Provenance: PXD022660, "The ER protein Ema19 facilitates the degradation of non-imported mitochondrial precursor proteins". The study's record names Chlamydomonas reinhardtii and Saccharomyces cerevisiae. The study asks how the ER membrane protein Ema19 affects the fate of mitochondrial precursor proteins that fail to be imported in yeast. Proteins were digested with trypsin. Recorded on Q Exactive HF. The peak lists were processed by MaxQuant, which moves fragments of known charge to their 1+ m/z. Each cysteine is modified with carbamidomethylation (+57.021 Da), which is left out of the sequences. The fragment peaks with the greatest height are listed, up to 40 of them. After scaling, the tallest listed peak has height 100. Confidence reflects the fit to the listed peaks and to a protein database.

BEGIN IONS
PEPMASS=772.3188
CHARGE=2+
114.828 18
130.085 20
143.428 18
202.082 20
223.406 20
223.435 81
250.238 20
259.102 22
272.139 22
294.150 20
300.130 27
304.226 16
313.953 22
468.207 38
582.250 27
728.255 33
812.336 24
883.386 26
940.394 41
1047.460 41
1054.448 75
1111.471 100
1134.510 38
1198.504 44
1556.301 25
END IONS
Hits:
1. [Acetyl]-MWLMYECPDTR (0.60)
Fragment assignments:
- y7, 940.39